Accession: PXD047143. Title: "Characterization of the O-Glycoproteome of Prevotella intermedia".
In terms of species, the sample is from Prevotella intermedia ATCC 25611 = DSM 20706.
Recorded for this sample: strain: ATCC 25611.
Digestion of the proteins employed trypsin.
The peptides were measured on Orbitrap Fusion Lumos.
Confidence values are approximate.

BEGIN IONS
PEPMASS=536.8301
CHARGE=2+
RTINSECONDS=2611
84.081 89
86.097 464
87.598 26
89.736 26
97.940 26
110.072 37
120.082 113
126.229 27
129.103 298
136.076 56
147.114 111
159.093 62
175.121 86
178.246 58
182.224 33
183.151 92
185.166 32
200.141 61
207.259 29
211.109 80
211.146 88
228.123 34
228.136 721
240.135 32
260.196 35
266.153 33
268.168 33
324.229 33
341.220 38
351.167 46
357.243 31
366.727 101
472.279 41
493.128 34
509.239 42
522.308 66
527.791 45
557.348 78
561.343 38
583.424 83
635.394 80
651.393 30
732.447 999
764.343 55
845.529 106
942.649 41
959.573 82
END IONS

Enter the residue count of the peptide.
Peptide length = 9 residues.

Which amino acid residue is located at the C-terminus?
Arginine, i.e. R.

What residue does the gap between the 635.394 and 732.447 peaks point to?
A gap of 97.053 fits proline (P), residue mass 97.053.

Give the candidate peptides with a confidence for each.
INIPLYIAR
Reliability: 0.99
Other candidates: none close

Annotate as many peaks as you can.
{"86.097": "imm(L/I)", "136.076": "imm(Y)", "175.121": "y(1)", "183.151": "int. IP-CO", "200.141": "a(2)", "211.109": "b(2)-NH3", "211.146": "int. IP", "228.136": "b(2)", "324.229": "int. IPL", "341.220": "b(3)", "366.727": "y(6)++", "522.308": "y(4)", "635.394": "y(5)", "732.447": "y(6)", "845.529": "y(7)", "959.573": "y(8)"}